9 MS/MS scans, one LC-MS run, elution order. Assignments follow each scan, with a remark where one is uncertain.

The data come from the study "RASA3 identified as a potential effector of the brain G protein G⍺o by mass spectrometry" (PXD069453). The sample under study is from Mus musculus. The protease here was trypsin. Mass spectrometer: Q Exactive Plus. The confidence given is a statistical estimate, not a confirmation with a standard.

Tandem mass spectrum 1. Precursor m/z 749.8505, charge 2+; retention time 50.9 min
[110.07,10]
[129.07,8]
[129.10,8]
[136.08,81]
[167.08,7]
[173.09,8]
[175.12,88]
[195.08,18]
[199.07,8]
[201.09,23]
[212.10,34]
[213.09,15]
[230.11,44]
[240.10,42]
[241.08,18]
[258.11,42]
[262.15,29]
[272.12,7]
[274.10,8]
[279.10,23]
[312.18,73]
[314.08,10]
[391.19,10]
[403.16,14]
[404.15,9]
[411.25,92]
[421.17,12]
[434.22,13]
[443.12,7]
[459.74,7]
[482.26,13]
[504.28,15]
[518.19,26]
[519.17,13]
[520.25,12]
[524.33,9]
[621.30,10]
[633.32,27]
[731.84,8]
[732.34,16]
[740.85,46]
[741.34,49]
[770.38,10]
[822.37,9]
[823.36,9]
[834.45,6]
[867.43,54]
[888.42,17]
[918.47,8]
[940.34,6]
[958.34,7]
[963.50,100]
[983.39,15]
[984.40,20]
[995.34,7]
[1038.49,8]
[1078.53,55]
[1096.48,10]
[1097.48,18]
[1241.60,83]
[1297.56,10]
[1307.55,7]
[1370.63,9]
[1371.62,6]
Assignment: QEYDESGPS(-h2o)IVHR (confidence 0.45); alternatively QEYDES(-h2o)GPSIVHR (confidence 0.35); alternatively QEYDE(-h2o)SGPSIVHR (confidence 0.05)
Positional isomers that this scan does not fully resolve.
Neutral mass: 1497.686 Da
Fragment annotation (first sequence):
110.07: imm(H)
136.08: imm(Y)
167.08: int. PS(-h2o)
175.12: y1
230.11: a2
240.10: b2-H2O
241.08: b2-NH3
258.11: b2
274.10: int. ESG
279.10: int. YD
312.18: y2
403.16: b3-H2O
404.15: b3-NH3
411.25: y3
421.17: b3
482.26: y9++
518.19: b4-H2O
519.17: b4-NH3
524.33: y4
621.30: y11++
740.85: precursor-H2O++
741.34: precursor-NH3++
834.45: y8
958.34: b9-NH3
963.50: y9
1078.53: y10
1241.60: y11
1307.55: b12-NH3
1370.63: y12

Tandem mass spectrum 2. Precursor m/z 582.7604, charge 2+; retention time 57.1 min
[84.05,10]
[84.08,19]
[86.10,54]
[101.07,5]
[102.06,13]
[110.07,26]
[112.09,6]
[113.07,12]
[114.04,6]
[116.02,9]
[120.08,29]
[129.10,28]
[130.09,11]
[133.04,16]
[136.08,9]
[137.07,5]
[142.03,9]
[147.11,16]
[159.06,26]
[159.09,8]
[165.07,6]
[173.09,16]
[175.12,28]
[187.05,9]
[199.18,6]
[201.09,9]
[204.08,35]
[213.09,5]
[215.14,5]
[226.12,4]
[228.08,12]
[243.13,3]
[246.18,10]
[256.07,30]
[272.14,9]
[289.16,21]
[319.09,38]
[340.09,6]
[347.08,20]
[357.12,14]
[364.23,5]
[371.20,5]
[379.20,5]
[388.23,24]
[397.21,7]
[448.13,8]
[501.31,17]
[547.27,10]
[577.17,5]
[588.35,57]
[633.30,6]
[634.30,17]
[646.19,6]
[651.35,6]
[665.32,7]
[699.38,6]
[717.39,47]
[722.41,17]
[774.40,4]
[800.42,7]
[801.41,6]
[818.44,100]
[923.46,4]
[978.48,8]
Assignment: (+26)-C(cam)C(cam)TESLVNR (confidence 0.90)
Neutral mass: 1163.506 Da | Order taken from the database: none
Fragment annotation:
84.05: imm(E-H2O)
86.10: imm(L/I)
102.06: imm(E)
112.09: imm(R-NH3)
133.04: imm(C(cam))
159.06: a1
175.12: y1
187.05: b1
272.14: y2-NH3
289.16: y2
319.09: a2
347.08: b2
371.20: y3-NH3
388.23: y3
448.13: b3
501.31: y4
577.17: b4
588.35: y5
646.19: b5-H2O
699.38: y6-H2O
717.39: y6
800.42: y7-H2O
801.41: y7-NH3
818.44: y7
978.48: y8

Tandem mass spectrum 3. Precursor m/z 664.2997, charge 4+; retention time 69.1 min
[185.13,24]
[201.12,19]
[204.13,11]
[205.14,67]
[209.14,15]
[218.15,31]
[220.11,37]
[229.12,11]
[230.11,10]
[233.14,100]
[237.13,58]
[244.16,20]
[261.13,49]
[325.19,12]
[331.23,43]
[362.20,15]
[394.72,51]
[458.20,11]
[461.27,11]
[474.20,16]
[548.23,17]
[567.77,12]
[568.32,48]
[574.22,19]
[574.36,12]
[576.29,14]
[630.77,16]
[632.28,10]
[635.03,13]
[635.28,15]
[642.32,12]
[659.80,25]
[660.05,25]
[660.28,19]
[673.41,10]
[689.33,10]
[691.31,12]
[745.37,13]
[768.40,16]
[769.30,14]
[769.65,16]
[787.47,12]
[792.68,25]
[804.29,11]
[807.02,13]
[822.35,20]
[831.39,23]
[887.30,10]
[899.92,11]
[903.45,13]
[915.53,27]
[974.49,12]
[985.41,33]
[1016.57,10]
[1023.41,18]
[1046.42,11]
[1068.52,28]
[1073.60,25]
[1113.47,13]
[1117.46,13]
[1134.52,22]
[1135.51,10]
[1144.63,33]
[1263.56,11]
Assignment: VHK(ac)EC(cam)C(cam)HGDLLEC(cam)ADDRADLAK (confidence 0.55); alternatively (ac)-VHKEC(cam)C(cam)HGDLLEC(cam)ADDRADLAK (confidence 0.30)
Positional isomers that this scan does not fully resolve.
Neutral mass: 2653.170 Da
Fragment annotation (first sequence):
201.12: y2-NH3
209.14: a2
218.15: y2
237.13: b2
331.23: y3
394.72: y7++
458.20: int. ADDR
474.20: int. LEC(cam)A
567.77: y10++
574.22: b9-H2O++
630.77: b10-H2O++
632.28: y11++
659.80: precursor-H2O++++
660.05: precursor-NH3++++
745.37: y13++
831.39: y15++
899.92: y16++
903.45: y8
974.49: y9
1134.52: y10
1263.56: y11

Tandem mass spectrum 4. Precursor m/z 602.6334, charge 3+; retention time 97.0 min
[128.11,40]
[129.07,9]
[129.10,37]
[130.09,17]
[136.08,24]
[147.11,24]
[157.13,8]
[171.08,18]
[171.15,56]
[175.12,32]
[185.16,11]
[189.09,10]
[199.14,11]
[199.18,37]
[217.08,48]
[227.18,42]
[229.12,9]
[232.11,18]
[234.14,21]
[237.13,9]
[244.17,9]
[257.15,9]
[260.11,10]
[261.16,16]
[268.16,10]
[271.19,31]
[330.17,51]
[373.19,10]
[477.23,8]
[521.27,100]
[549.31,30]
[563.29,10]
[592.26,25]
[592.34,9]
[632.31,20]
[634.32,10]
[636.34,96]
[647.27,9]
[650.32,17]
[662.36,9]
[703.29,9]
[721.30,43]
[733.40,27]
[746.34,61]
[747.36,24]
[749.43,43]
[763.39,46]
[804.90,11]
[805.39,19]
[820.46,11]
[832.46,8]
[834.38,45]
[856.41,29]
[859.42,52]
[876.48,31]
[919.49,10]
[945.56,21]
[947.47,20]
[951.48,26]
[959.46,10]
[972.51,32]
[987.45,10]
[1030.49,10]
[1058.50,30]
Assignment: KMEEEVLLLEDQN(deam)SK (confidence 0.65); alternatively KMEEEVLLLEDQ(deam)NSK (confidence 0.30)
Positional isomers that this scan does not fully resolve.
Neutral mass: 1804.878 Da
Fragment annotation (first sequence):
129.10: y1-H2O
130.09: y1-NH3
147.11: y1
234.14: y2
477.23: y4
592.26: y5
647.27: b5
703.29: y6-H2O
721.30: y6
746.34: b6
834.38: y7
859.42: b7
947.47: y8
972.51: b8

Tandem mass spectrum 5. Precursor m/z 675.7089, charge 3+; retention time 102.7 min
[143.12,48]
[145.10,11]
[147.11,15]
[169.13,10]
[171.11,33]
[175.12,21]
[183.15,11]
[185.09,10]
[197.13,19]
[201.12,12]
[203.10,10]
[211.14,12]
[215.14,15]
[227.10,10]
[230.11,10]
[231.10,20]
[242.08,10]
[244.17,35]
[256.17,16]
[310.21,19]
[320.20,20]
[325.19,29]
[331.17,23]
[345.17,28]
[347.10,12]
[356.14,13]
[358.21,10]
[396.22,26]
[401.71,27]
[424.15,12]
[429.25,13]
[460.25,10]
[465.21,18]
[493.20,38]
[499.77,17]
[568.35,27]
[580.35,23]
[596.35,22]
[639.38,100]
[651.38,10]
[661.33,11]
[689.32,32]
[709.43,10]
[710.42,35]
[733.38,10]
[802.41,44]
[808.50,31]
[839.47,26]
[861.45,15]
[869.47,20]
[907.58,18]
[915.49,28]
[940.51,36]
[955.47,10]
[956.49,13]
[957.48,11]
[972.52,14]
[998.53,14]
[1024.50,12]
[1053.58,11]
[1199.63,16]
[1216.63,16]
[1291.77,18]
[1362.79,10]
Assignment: VAPEEHPVLLTEAPLNPKA (confidence 0.90)
Neutral mass: 2024.105 Da | Order taken from the database: V1-A2, P3-H6, P7-L9, P14-L15, N16-A19
Fragment annotation:
143.12: a2
171.11: b2
201.12: y2-NH3
310.21: int. PVL
320.20: y6++
325.19: int. PLN
356.14: int. PEE
396.22: int. APLN
429.25: y4
493.20: int. PEEH
639.38: y6
689.32: int. PEEHPV
710.42: y7
839.47: y8
940.51: y9
972.52: b9
1053.58: y10
1362.79: y13

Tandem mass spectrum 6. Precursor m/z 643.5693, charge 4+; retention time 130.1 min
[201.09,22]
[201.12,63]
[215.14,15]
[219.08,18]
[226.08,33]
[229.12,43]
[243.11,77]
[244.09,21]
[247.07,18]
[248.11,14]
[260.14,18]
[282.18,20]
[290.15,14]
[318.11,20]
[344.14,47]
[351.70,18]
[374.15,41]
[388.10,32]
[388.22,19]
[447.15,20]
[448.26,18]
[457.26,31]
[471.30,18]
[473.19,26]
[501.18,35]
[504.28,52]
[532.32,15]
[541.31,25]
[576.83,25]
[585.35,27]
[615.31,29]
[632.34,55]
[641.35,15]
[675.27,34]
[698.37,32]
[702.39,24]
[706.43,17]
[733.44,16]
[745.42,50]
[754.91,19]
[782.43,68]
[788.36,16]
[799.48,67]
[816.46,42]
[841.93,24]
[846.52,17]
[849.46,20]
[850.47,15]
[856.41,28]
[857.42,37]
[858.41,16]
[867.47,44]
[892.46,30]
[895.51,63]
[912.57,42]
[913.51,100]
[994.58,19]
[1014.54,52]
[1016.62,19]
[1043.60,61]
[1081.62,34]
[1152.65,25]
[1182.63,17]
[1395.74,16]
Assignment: VEDMAELTC(pam)LNEASVLHNLKDR (confidence 0.90)
Neutral mass: 2570.248 Da | Order taken from the database: V1-E2, M4-E6, H17-K20, D21-R22
Fragment annotation:
201.12: a2
229.12: b2
290.15: y2
318.11: int. DMA
344.14: b3
447.15: int. EDMA
448.26: y7++
541.31: y9++
576.83: y10++
632.34: y11-H2O++
641.35: y11++
675.27: b6
698.37: y12++
754.91: y13++
782.43: y6
788.36: b7
841.93: y14++
892.46: y15++
895.51: y7
994.58: y8
1081.62: y9
1152.65: y10
1395.74: y12

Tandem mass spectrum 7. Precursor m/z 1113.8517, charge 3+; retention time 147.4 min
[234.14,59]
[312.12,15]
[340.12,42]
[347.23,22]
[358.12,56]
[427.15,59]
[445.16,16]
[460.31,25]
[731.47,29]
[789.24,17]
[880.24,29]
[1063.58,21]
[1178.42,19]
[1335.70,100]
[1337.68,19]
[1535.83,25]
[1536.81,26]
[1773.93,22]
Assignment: (fo)-EAESC(cam)DC(cam)LQGFQLTHSLGGGTGSGMGTLLISK (confidence 0.40)
Neutral mass: 3338.533 Da
Fragment annotation:
234.14: y2
340.12: b3-H2O
347.23: y3
358.12: b3
427.15: b4-H2O
445.16: b4
460.31: y4
731.47: y7
880.24: b7
1063.58: y11
1178.42: b10
1335.70: y15
1535.83: y17
1773.93: y19

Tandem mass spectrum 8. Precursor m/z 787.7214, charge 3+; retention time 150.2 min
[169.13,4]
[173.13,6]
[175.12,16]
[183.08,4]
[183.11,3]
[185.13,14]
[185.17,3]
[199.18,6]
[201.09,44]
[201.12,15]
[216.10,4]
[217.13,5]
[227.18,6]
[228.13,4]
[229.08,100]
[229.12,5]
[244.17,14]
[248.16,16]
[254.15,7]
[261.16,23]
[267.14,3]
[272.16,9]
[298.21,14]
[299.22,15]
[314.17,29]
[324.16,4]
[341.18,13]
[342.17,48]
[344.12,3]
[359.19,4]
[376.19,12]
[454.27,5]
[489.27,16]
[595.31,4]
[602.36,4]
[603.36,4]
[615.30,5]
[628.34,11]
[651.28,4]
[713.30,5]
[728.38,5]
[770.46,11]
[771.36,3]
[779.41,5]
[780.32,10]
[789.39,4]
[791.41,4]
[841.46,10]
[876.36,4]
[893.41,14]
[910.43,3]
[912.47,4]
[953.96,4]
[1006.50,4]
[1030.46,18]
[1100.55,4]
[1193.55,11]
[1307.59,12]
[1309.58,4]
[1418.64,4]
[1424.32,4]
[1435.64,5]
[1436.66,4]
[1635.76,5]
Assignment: (ac)-DALLSALSIQNYHLEC(cam)NETK (confidence 0.85)
Neutral mass: 2360.142 Da | Order taken from the database: D1-A2, A6-L7, S8-I9, N11-Y12, C16-E18, T19-K20
Fragment annotation:
173.13: int. LS-CO
183.11: int. LS-H2O
185.13: int. AL
199.18: int. LL-CO
201.09: a2
201.12: int. LS
227.18: int. LL
229.08: b2
248.16: y2
254.15: int. LSA-H2O
272.16: int. LSA
298.21: int. ALL
314.17: a3
324.16: b3-H2O
342.17: b3
359.19: y3-H2O
595.31: b6-H2O
651.28: y5
780.32: y6
791.41: b14++
893.41: y7
910.43: y15++
953.96: y16++
1030.46: y8
1307.59: y10
1435.64: y11
1635.76: y13

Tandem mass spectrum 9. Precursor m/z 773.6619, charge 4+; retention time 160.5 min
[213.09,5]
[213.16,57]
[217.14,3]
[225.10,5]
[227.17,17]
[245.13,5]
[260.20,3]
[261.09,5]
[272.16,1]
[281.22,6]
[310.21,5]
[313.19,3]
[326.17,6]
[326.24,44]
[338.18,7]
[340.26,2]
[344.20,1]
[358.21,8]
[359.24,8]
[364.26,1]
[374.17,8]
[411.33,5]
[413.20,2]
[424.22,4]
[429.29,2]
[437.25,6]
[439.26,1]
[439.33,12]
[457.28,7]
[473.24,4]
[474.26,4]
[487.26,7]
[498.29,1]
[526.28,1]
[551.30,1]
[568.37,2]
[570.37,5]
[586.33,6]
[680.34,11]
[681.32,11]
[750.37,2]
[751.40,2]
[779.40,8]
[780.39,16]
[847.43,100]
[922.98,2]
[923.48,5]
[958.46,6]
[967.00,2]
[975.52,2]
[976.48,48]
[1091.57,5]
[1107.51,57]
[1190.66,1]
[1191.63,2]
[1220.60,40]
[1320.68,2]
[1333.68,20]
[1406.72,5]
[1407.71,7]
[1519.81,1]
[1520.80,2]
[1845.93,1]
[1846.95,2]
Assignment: SHLVNEVPVLASPDLLSEVSEMKQ(deam)DLIK (confidence 0.45); alternatively SHLVNEVPVLASPDLLSEVSEMKQDLIK via the M+1 peak (confidence 0.10)
The 1 Da shift has two readings: isotope or deamidation.
Neutral mass: 3090.618 Da
Fragment annotation (first sequence):
225.10: b2
260.20: y2
338.18: b3
437.25: b4
551.30: b5
680.34: b6
779.40: b7
923.48: y16++
967.00: y17++
975.52: b9
1191.63: y10
1320.68: y11
1407.71: y12
1520.80: y13
1845.93: y16
1846.95: y16 isotope